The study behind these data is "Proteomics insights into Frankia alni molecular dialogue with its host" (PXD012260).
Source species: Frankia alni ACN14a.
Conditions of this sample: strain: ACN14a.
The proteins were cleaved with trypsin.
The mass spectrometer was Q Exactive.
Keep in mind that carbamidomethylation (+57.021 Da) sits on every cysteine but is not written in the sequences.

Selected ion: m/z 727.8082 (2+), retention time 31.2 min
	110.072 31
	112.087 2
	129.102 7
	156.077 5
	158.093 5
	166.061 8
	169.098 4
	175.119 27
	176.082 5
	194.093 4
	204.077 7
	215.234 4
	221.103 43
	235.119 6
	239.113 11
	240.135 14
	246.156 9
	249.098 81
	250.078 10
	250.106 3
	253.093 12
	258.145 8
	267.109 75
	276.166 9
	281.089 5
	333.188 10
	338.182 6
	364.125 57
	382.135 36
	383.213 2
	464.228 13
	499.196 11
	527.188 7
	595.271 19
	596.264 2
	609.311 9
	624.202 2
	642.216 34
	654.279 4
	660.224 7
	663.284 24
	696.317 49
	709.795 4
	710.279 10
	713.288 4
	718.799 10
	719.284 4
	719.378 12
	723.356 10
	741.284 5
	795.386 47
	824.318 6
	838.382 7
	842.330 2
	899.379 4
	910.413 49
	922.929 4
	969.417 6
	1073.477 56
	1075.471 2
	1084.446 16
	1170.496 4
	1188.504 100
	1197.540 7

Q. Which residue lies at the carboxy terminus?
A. Residue: arginine (R).

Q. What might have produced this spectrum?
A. EHDYDVTMMSAR (very high, 99%)

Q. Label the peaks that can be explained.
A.
1188.50: y10
249.10: b2-18
267.11: b2
364.13: b3-18
1073.48: y9
696.32: y6
910.41: y8
795.39: y7
382.14: b3
642.22: b5-18
110.07: immonium H
175.12: y1
663.28: y11^2
595.27: y5
464.23: y4
253.09: int HD
239.11: a2
718.80: prec-18^2
333.19: y3
246.16: y2
660.22: b5
527.19: b4-18
158.09: y1-17
741.28: b6-18
1170.50: y10-18
654.28: y11-18^2
842.33: b7-18
112.09: immonium R-17
Likely also present: GSIIDMDNPEHAR, charge 2, m/z 727.83; its peaks: b3 258.15, y3 383.21, y5 609.31, y6 723.36, y7 838.38, y8 969.42, y9 1084.45, y10 1197.54